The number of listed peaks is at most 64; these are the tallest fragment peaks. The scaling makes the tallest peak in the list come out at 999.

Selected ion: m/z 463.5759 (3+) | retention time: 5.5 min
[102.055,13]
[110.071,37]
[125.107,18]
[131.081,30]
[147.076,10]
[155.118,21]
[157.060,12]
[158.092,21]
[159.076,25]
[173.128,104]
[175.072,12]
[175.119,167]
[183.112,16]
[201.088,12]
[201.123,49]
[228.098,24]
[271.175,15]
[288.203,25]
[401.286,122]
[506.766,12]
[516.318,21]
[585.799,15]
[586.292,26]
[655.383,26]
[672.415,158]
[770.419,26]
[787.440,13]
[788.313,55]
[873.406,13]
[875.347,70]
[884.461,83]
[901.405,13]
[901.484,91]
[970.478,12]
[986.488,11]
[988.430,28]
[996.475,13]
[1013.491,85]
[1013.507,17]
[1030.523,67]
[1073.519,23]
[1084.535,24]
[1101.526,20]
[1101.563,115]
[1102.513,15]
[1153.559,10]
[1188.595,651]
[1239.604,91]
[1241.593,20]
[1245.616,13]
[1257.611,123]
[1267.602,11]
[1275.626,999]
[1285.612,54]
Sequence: LSSAENDRDILR
Estimated confidence: 0.99
Not ruled out: none in contention
Formula: C56H97N19O22 | Theoretical neutral mass: 1387.7056 Da | Share of listed intensity explained: 84% | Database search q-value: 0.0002 | Stretches of unproven order: none
Explained peaks: y1 at 175.119 | y2 at 288.203 | y3 at 401.286 | y4 at 516.318 | y5 at 672.415 | y6 at 787.440 | y7 at 901.484 | y8 at 1030.523 | y9 at 1101.563 | y10 at 1188.595 | y11 at 1275.626 | b2 at 201.123 | b8 at 873.406 | b9 at 988.430 | y1-NH3 at 158.092 | y2-NH3 at 271.175 | y5-NH3 at 655.383 | y6-NH3 at 770.419 | y7-NH3 at 884.461 | y8-NH3 at 1013.507 | y8-H2O^2 at 506.766 | y9-NH3 at 1084.535 | y10-H2O^2 at 585.799 | y10-NH3^2 at 586.292 | y11-H2O at 1257.611 | b2-H2O at 183.112 | a2 at 173.128 | SA-CO internal at 131.081 | SS-CO internal at 147.076 | SS-H2O internal at 157.060 | SA internal at 159.076 | SS internal at 175.072 | AE internal at 201.088 | imm E at 102.055

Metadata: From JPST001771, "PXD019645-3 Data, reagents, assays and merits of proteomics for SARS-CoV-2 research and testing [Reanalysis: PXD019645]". Sample details: material: cells. Proteins were digested with trypsin. Spectra from Orbitrap Fusion Lumos.